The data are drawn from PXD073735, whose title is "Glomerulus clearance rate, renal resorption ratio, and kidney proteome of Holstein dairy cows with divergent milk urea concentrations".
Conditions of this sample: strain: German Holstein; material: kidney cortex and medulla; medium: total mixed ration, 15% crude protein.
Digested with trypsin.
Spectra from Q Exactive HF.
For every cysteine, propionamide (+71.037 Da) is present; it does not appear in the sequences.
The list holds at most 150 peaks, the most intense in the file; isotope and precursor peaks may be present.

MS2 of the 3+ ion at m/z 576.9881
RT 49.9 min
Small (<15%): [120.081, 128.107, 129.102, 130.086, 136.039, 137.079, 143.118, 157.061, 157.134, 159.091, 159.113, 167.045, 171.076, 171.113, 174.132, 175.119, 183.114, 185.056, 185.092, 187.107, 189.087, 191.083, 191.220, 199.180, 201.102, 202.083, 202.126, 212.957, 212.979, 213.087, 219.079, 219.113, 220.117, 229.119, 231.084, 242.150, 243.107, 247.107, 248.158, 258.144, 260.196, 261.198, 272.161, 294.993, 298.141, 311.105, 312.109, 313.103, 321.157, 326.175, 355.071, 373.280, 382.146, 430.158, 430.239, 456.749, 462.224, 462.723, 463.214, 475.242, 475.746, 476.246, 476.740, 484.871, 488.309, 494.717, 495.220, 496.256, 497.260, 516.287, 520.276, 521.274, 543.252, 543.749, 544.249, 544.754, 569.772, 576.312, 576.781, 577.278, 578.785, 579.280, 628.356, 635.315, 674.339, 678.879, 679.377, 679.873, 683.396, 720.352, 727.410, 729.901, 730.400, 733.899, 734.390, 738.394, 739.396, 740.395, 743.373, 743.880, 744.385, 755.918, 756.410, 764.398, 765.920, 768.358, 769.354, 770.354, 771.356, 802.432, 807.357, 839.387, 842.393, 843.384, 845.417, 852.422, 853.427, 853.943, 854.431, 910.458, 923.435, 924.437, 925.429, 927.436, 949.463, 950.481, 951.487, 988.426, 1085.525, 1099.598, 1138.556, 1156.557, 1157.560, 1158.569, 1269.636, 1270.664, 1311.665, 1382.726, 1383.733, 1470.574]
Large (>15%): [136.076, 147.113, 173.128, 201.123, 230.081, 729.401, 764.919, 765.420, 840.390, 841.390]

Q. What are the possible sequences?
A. SLATTRPTVNAEDLLK
Match probability: 0.99

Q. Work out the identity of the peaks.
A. 129.102 is y1-18 | 130.086 is y1-17 | 147.113 is y1 | 173.128 is a2 | 174.132 is a2 13C | 183.114 is b2-18 | 201.123 is b2 | 202.126 is b2 13C | 229.119 is internal-DL | 260.196 is y2 | 261.198 is y2 13C | 272.161 is b3 | 373.280 is y3 | 430.158 is internal-NAED | 430.239 is internal-ATTR | 488.309 is y4 | 628.356 is y11(2+) | 678.879 is y12(2+) | 679.377 is y12(2+) 13C | 679.873 is y12(2+) 13C2 | 727.410 is b7 | 729.401 is y13(2+) | 729.901 is y13(2+) 13C | 730.400 is y13(2+) 13C2 | 755.918 is y14-18(2+) | 756.410 is y14-17(2+) | 764.919 is y14(2+) | 765.420 is y14(2+) 13C | 765.920 is y14(2+) 13C2 | 802.432 is y7 | 1099.598 is y10

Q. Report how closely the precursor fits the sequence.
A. Calc. m/z 576.9879, error +0.4 ppm.

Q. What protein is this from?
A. vesicle-fusing ATPase (VPS4A, G3X8E2), residues 410 to 425.